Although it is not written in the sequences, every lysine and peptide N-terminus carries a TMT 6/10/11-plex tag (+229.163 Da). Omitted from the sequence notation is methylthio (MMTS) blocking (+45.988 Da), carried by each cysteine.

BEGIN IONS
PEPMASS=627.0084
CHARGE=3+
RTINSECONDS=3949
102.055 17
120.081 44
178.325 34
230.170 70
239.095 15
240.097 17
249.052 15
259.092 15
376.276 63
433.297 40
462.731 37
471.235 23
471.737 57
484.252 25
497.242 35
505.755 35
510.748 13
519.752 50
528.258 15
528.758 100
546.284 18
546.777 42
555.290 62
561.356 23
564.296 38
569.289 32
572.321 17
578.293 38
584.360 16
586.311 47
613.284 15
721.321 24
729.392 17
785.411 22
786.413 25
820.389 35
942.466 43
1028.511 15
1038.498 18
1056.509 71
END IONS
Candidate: NLDCVVTGLQQGK
ID confidence: confident, 99%
PTMs: only the fixed ones | Chemical formula: C74[13C]8H141N19[15N]2O24S2 | Monoisotopic mass: 1878.0109 Da | Precursor error: -4.0 ppm | Bonds covered: 6 of 12 | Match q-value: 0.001 | From protein: Titin (Ttn, A2ASS6) | Position in protein: 19253-19265 | Measured neutral mass: 1878.003 Da | Order not fixed by the main ion series: N1-D3, V6-Q10
Labelled peaks: tag ion (230.170), y1+ (376.276), y2+ (433.297), y3+ (561.356), b3+ (572.321), b4+ (721.321), b5+ (820.389)

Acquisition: The origin of the sample is Mus musculus. Experimental condition: strain: C57BL/6J; material: quadriceps muscle; extract: TiO2 phosphopeptide enrichment (acetyl-lysine flow-through); sex: female; mixed groups: young, aged, aged + Corylin, pooled reference. Proteins were subjected to digestion with trypsin. Run on Orbitrap Fusion Lumos.